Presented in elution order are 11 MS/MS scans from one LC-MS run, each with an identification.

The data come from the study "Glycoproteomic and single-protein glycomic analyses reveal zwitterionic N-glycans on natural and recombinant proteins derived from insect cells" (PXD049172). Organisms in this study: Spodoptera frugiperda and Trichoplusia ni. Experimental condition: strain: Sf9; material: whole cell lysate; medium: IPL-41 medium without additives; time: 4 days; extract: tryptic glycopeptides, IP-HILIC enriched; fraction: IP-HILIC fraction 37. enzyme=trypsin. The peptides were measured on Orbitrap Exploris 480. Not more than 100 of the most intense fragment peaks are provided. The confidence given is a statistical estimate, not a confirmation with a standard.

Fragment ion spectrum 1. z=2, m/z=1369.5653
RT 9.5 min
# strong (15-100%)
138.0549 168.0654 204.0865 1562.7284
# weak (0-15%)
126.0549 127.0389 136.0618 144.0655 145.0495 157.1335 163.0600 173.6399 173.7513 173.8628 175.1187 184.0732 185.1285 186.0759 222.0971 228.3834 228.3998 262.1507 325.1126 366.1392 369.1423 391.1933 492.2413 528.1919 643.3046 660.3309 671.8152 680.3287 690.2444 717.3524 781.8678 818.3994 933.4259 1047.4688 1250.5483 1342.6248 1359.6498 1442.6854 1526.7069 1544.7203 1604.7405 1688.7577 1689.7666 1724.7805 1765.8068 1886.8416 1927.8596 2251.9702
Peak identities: 175.12 y1 +R; 262.15 y2 +S; 391.19 y3 +E; 492.24 y4 +T; 660.33 y6 +PA; 717.35 y7 +G; 818.40 y8 +T; 933.43 y9 +D; 1047.47 y10 +N; 185.13 b2 +AL; 643.30 b6; 157.13 a2; 138.05 HexNAc fragment oxonium; 144.07 HexNAc fragment oxonium; 168.07 HexNAc-2H2O oxonium; 186.08 HexNAc-H2O oxonium; 204.09 HexNAc oxonium; 366.14 HexHexNAc oxonium; 528.19 Hex2HexNAc oxonium; 680.33 Y0++; 781.87 Y1++; 1359.65 Y0; 1562.73 Y1; 1765.81 Y2; 1927.86 Y3; 2251.97 Y5
Hits:
* ALQN[Glycan:HexNAc2Hex6]DTGPATESR [fairly confident]

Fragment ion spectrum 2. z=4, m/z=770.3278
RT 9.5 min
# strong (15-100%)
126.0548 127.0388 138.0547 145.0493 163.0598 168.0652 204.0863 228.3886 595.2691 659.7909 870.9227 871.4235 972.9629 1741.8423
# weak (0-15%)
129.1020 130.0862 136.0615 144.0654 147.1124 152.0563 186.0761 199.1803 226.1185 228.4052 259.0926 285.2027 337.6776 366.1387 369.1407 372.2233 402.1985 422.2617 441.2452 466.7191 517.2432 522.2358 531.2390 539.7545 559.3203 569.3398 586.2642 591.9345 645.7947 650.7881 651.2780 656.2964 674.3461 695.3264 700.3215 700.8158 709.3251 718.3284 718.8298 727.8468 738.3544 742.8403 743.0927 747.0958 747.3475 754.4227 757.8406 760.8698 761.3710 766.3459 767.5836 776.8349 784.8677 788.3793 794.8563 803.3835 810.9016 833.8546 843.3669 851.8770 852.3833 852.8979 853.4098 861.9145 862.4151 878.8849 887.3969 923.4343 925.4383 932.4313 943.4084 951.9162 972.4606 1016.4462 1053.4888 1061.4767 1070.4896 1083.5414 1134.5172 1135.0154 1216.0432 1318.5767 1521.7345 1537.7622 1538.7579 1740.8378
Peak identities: 788.38 y6; 925.44 y7 +H; 656.30 y11++; 199.18 a2; 138.05 HexNAc fragment oxonium; 144.07 HexNAc fragment oxonium; 168.07 HexNAc-2H2O oxonium; 186.08 HexNAc-H2O oxonium; 204.09 HexNAc oxonium; 366.14 HexHexNAc oxonium; 870.92 Y1++; 972.46 Y2++; 1053.49 Y3++; 1134.52 Y4++; 1537.76 Y0; 1740.84 Y1; 871.42 Y1++ M+1; 972.96 Y2++ M+1; 1538.76 Y0 M+1; 1741.84 Y1 M+1
Hits:
* LLQN[Glycan:HexNAc2Hex7]GSHFNSHQR [fairly confident]

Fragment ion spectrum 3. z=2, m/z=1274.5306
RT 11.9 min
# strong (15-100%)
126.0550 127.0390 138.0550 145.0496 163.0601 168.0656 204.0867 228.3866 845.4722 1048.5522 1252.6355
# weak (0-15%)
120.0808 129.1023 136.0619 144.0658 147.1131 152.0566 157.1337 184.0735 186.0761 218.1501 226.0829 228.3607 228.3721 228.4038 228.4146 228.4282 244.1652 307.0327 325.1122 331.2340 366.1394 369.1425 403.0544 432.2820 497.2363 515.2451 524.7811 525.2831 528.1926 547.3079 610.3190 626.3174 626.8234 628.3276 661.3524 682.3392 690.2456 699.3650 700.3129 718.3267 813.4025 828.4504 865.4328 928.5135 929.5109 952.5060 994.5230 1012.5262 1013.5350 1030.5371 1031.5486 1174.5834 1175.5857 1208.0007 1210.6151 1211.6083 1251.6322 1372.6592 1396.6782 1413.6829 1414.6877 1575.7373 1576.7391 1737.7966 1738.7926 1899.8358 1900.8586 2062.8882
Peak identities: 147.11 y1 +K; 218.15 y2 +A; 331.23 y3 +I; 432.28 y4 +T; 547.31 y5 +D; 661.35 y6 +N; 515.25 b5; 628.33 b6 +I; 699.37 b7 +A; 129.10 y1-H2O; 497.24 b5-H2O; 610.32 b6-H2O; 682.34 b7-NH3; 157.13 a2; 138.06 HexNAc fragment oxonium; 144.07 HexNAc fragment oxonium; 168.07 HexNAc-2H2O oxonium; 186.08 HexNAc-H2O oxonium; 204.09 HexNAc oxonium; 366.14 HexHexNAc oxonium; 524.78 Y1++; 528.19 Hex2HexNAc oxonium; 626.32 Y2++; 845.47 Y0; 1048.55 Y1; 1251.63 Y2; 1413.68 Y3; 1575.74 Y4; 1737.80 Y5; 525.28 Y1++ M+1; 626.82 Y2++ M+1; 1252.64 Y2 M+1; 1414.69 Y3 M+1; 1576.74 Y4 M+1; 1738.79 Y5 M+1
Hits:
* AIN[Glycan:HexNAc2Hex8]DTIAK [fairly confident]

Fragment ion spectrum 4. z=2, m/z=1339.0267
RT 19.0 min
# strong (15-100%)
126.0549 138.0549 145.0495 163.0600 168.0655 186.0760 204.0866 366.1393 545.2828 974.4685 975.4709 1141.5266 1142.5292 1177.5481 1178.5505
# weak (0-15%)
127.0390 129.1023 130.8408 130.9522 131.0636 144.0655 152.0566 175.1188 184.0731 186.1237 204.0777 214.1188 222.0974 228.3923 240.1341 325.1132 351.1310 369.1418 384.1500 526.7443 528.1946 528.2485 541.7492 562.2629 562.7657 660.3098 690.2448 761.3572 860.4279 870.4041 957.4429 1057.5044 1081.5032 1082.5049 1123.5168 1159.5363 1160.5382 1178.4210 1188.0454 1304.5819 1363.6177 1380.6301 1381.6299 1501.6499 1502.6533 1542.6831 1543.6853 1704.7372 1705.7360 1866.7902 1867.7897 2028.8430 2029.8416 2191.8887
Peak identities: 175.12 y1 +R; 545.28 y4 +PSW; 660.31 y5 +D; 761.36 y6 +T; 860.43 y7 +V; 214.12 b2 +NV; 186.12 a2; 138.05 HexNAc fragment oxonium; 144.07 HexNAc fragment oxonium; 168.07 HexNAc-2H2O oxonium; 186.08 HexNAc-H2O oxonium; 204.09 HexNAc oxonium; 366.14 HexHexNAc oxonium; 528.19 Hex2HexNAc oxonium; 974.47 Y0; 1177.55 Y1; 1380.63 Y2; 1542.68 Y3; 1704.74 Y4; 1866.79 Y5; 975.47 Y0 M+1; 1178.55 Y1 M+1; 1543.69 Y3 M+1
Hits:
* N[Glycan:HexNAc2Hex8]VTDPSWR [fairly confident]

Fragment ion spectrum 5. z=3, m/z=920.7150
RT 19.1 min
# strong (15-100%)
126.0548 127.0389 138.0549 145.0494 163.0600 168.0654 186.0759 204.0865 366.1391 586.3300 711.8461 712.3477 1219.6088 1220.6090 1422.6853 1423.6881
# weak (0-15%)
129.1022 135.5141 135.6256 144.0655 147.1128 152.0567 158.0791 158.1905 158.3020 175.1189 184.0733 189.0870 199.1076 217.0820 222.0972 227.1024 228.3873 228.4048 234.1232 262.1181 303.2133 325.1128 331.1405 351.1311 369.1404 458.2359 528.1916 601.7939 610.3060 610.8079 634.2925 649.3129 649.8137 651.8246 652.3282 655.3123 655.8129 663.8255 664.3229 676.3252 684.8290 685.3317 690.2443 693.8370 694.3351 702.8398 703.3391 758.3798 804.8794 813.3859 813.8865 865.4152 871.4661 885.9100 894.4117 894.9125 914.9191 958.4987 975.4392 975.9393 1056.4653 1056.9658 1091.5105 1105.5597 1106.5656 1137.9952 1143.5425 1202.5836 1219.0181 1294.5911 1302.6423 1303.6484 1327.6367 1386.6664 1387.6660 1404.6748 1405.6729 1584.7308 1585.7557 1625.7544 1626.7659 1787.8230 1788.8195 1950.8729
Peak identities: 147.11 y1 +K; 303.21 y2 +R; 586.33 y5 +GPE; 758.38 y7 +GD; 871.47 y8 +I; 958.50 y9 +S; 1105.56 y10 +F; 262.12 b2 +NF; 634.29 b6; 129.10 y1-H2O; 331.14 b3-H2O; 1056.47 b10-NH3; 234.12 a2; 138.05 HexNAc fragment oxonium; 144.07 HexNAc fragment oxonium; 168.07 HexNAc-2H2O oxonium; 186.08 HexNAc-H2O oxonium; 204.09 HexNAc oxonium; 366.14 HexHexNAc oxonium; 528.19 Hex2HexNAc oxonium; 610.31 Y0++; 711.85 Y1++; 813.39 Y2++; 894.41 Y3++; 975.44 Y4++; 1219.61 Y0; 1422.69 Y1; 1625.75 Y2; 1787.82 Y3; 199.11 int(PE-CO); 227.10 int(PE); 610.81 Y0++ M+1; 712.35 Y1++ M+1; 813.89 Y2++ M+1; 1106.57 y10 M+1; 1220.61 Y0 M+1; 1423.69 Y1 M+1; 1626.77 Y2 M+1
Hits:
* N[Glycan:HexNAc2Hex7]FSIGDGPERK [fairly confident]

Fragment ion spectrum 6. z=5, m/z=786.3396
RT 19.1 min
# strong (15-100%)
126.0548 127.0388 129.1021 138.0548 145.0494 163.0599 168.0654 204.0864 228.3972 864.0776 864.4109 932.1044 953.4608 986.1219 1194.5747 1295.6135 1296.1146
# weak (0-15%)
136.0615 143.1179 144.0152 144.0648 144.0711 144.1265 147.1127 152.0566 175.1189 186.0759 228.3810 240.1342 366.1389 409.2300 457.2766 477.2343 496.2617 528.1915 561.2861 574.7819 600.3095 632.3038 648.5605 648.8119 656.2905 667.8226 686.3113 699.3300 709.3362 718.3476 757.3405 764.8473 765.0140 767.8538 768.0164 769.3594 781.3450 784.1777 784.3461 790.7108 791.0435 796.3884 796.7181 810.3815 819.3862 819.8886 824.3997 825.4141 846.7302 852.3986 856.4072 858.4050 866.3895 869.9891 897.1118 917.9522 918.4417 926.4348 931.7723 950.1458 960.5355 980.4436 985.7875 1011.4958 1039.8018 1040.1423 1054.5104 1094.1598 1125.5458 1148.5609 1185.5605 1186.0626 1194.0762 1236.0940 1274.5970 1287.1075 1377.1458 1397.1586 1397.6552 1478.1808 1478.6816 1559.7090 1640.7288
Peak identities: 175.12 y1 +R; 409.23 y3 +PH; 496.26 y4 +S; 656.29 y5 +C[Carbamidomethyl]; 757.34 y6 +T; 856.41 y7 +V; 953.46 y8 +P; 477.23 y8++; 1054.51 y9 +T; 1125.55 y10 +A; 600.31 b5; 825.41 b7 +PQ; 1011.50 b8 +W; 1148.56 b9 +H; 574.78 b9++; 709.34 b12-NH3++; 138.05 HexNAc fragment oxonium; 144.06 HexNAc fragment oxonium; 168.07 HexNAc-2H2O oxonium; 186.08 HexNAc-H2O oxonium; 204.09 HexNAc oxonium; 366.14 HexHexNAc oxonium; 528.19 Hex2HexNAc oxonium; 796.39 Y0+++; 864.08 Y1+++; 931.77 Y2+++; 985.79 Y3+++; 1039.80 Y4+++; 1194.08 Y0++; 1295.61 Y1++; 1397.16 Y2++; 1478.18 Y3++; 1194.57 Y0++ M+1; 1296.11 Y1++ M+1
Hits:
* LNSERPQWHN[Glycan:HexNAc2Hex7]ATPVTC[Carbamidomethyl]SPHR [fairly confident]

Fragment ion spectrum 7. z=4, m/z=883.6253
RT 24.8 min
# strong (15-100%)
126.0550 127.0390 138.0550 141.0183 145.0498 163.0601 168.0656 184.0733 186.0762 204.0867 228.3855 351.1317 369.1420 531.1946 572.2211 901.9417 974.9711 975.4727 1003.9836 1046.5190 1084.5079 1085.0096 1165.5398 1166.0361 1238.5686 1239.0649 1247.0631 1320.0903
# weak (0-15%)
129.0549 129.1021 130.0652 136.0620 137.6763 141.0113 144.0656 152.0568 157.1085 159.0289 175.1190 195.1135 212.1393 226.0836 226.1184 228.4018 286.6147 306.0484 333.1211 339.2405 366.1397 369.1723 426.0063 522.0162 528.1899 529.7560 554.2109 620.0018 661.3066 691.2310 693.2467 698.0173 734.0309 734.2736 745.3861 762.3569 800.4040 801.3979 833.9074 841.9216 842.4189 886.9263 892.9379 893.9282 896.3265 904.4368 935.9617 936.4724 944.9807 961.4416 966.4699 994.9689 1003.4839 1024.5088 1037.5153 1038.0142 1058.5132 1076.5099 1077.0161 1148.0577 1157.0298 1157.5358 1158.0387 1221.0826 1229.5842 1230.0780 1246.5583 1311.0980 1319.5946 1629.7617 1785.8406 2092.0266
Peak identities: 175.12 y1 +R; 661.31 y5; 762.36 y6 +T; 904.44 y8 +AA; 961.44 y9 +G; 1058.51 y10 +P; 529.76 y10++; 157.11 y1-H2O; 138.06 HexNAc fragment oxonium; 144.07 HexNAc fragment oxonium; 168.07 HexNAc-2H2O oxonium; 186.08 HexNAc-H2O oxonium; 204.09 HexNAc oxonium; 366.14 HexHexNAc oxonium; 528.19 Hex2HexNAc oxonium; 800.40 Y0++; 901.94 Y1++; 974.97 Y1+Fuc++; 1003.48 Y2++; 1076.51 Y2+Fuc++; 1084.51 Y3++; 1165.54 Y4++; 1246.56 Y5++; 226.12 int(APG); 975.47 Y1+Fuc++ M+1; 1003.98 Y2++ M+1; 1077.02 Y2+Fuc++ M+1; 1085.01 Y3++ M+1; 1166.04 Y4++ M+1; 1247.06 Y5++ M+1
Hits:
* RN[Glycan:HexNAc4Hex6Fuc1]LSAPGAATGNWER isolated at M+1 [fairly confident]

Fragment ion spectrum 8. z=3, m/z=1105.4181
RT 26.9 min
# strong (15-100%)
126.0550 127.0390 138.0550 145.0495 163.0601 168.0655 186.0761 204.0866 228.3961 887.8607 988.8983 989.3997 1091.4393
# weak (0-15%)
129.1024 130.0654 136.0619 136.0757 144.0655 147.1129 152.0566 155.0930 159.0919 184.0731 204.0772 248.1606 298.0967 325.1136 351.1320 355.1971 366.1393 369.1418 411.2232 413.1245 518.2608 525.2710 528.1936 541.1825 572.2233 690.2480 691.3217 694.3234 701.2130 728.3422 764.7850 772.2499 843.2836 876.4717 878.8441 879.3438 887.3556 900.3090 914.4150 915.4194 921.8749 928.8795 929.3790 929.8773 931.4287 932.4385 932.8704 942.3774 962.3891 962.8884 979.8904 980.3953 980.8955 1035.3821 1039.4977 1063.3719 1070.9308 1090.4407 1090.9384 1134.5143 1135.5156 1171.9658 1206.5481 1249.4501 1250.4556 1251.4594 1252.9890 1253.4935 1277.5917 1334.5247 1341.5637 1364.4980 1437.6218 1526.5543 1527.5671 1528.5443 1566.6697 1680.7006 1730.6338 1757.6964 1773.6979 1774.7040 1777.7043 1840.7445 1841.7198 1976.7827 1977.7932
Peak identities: 147.11 y1 +K; 248.16 y2 +T; 411.22 y3 +Y; 525.27 y4 +N; 931.43 y7 +GYW; 298.10 b2 +HC[Carbamidomethyl]; 413.12 b3 +D; 541.18 b4 +Q; 701.21 b5 +C[Carbamidomethyl]; 772.25 b6 +A; 843.28 b7 +A; 900.31 b8 +G; 1063.37 b9 +Y; 1249.45 b10 +W; 1526.55 b12 +NY; 129.10 y1-H2O; 694.32 y5-NH3; 1035.38 a9; 138.06 HexNAc fragment oxonium; 144.07 HexNAc fragment oxonium; 168.07 HexNAc-2H2O oxonium; 186.08 HexNAc-H2O oxonium; 204.09 HexNAc oxonium; 366.14 HexHexNAc oxonium; 528.19 Hex2HexNAc oxonium; 887.36 Y0++; 988.90 Y1++; 1090.44 Y2++; 1773.70 Y0; 1976.78 Y1; 136.08 imm(Y); 159.09 imm(W); 932.44 y7 M+1; 1250.46 b10 M+1; 1251.46 b10 M+2; 1527.57 b12 M+1
Hits:
* HC[Carbamidomethyl]DQC[Carbamidomethyl]AAGYWN[Glycan:HexNAc2Hex7]YTK [fairly confident]

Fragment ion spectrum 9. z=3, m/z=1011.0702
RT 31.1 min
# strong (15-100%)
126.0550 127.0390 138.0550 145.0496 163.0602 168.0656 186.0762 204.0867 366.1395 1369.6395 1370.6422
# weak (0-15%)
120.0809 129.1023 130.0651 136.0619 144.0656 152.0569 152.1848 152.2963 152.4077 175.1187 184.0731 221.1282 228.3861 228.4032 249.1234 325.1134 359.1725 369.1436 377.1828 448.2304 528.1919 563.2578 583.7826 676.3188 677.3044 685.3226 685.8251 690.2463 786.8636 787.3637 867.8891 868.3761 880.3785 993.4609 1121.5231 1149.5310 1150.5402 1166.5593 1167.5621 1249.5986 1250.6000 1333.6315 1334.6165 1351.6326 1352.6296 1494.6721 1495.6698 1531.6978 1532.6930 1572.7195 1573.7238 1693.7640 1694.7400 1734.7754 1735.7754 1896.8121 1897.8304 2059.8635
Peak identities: 175.12 y1 +R; 448.23 y3 +SW; 563.26 y4 +D; 677.30 y5 +N; 249.12 b2 +FT; 377.18 b3 +Q; 359.17 b3-H2O; 221.13 a2; 138.06 HexNAc fragment oxonium; 144.07 HexNAc fragment oxonium; 168.07 HexNAc-2H2O oxonium; 186.08 HexNAc-H2O oxonium; 204.09 HexNAc oxonium; 366.14 HexHexNAc oxonium; 528.19 Hex2HexNAc oxonium; 583.78 Y0++; 685.32 Y1++; 786.86 Y2++; 867.89 Y3++; 1166.56 Y0; 1369.64 Y1; 1572.72 Y2; 1734.78 Y3; 1896.81 Y4; 120.08 imm(F); 685.83 Y1++ M+1; 787.36 Y2++ M+1; 1167.56 Y0 M+1; 1370.64 Y1 M+1; 1573.72 Y2 M+1; 1735.78 Y3 M+1; 1897.83 Y4 M+1
Hits:
* FTQIN[Glycan:HexNAc2Hex9]DSWR [fairly confident]

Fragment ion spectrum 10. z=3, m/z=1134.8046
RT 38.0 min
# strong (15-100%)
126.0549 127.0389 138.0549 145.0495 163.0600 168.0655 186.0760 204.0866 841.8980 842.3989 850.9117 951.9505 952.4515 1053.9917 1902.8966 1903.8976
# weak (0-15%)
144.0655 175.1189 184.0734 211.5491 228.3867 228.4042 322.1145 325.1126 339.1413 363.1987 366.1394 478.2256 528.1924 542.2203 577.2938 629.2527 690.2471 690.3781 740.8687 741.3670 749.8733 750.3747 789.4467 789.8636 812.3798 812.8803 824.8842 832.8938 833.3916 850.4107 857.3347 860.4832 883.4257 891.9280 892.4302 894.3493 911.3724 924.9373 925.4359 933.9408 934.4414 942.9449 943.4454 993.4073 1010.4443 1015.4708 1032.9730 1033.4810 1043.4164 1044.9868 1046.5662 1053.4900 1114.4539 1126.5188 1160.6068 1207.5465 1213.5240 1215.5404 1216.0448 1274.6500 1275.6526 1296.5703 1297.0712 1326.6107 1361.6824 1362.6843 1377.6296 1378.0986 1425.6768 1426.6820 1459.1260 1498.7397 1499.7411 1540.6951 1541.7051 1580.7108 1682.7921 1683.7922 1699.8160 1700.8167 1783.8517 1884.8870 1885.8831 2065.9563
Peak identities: 175.12 y1 +R; 363.20 y3 +TS; 478.23 y4 +D; 577.29 y5 +V; 690.38 y6 +L; 789.45 y7 +V; 860.48 y8 +A; 1046.57 y9 +W; 1160.61 y10 +N; 1274.65 y11 +N; 1361.68 y12 +S; 1498.74 y13 +H; 749.87 y13++; 339.14 b3 +SNH; 911.37 b8; 1010.44 b9 +V; 740.87 y13-H2O++; 741.37 y13-NH3++; 184.07 b2-H2O; 322.11 b3-NH3; 894.35 b8-NH3; 138.05 HexNAc fragment oxonium; 144.07 HexNAc fragment oxonium; 168.07 HexNAc-2H2O oxonium; 186.08 HexNAc-H2O oxonium; 204.09 HexNAc oxonium; 366.14 HexHexNAc oxonium; 528.19 Hex2HexNAc oxonium; 850.41 Y0++; 951.95 Y1++; 1053.49 Y2++; 1215.54 Y4++; 1296.57 Y5++; 1699.82 Y0; 1902.90 Y1; 750.37 y13++ M+1; 850.91 Y0++ M+1; 952.45 Y1++ M+1; 1053.99 Y2++ M+1; 1216.04 Y4++ M+1; 1275.65 y11 M+1; 1297.07 Y5++ M+1; 1362.68 y12 M+1; 1499.74 y13 M+1; 1700.82 Y0 M+1; 1903.90 Y1 M+1
Hits:
* SN[Glycan:HexNAc2Hex8]HSNNWAVLVDTSR [fairly confident]

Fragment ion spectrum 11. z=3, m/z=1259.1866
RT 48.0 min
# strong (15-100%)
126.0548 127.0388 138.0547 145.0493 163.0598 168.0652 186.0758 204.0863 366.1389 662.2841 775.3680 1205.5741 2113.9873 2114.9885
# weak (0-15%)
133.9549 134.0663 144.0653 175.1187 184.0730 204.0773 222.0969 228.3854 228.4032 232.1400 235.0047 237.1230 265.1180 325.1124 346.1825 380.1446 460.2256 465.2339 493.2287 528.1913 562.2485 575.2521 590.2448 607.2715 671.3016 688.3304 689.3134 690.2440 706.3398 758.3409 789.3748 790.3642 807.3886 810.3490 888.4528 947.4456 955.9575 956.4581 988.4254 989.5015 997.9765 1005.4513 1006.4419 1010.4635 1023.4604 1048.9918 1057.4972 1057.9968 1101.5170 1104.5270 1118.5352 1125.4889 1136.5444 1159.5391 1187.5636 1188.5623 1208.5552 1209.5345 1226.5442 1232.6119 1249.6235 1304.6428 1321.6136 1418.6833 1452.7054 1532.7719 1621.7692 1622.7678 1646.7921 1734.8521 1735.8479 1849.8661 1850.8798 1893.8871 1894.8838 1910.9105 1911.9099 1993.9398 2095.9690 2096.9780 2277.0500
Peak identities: 175.12 y1 +R; 232.14 y2 +G; 346.18 y3 +N; 460.23 y4 +N; 575.25 y5 +D; 662.28 y6 +S; 775.37 y7 +I; 888.45 y8 +I; 989.50 y9 +T; 1104.53 y10 +D; 1205.57 y11 +T; 1304.64 y12 +V; 1418.68 y13 +N; 1646.79 y15 +DL; 265.12 b2 +TY; 380.14 b3 +D; 493.23 b4 +L; 607.27 b5 +N; 706.34 b6 +V; 807.39 b7 +T; 1023.46 b9 +DT; 1136.54 b10 +I; 1249.62 b11 +I; 758.34 y7-NH3; 1187.56 y11-H2O; 590.24 b5-NH3; 688.33 b6-H2O; 689.31 b6-NH3; 789.37 b7-H2O; 790.36 b7-NH3; 1005.45 b9-H2O; 1006.44 b9-NH3; 1118.54 b10-H2O; 1232.61 b11-NH3; 237.12 a2; 465.23 a4; 138.05 HexNAc fragment oxonium; 144.07 HexNAc fragment oxonium; 168.07 HexNAc-2H2O oxonium; 186.08 HexNAc-H2O oxonium; 204.09 HexNAc oxonium; 366.14 HexHexNAc oxonium; 528.19 Hex2HexNAc oxonium; 955.96 Y0++; 1057.50 Y1++; 1910.91 Y0; 2113.99 Y1; 956.46 Y0++ M+1; 1058.00 Y1++ M+1; 1188.56 y11-H2O M+1; 1911.91 Y0 M+1; 2114.99 Y1 M+1
Hits:
* TYDLN[Glycan:HexNAc2Hex9]VTDTIISDNNGR [fairly confident]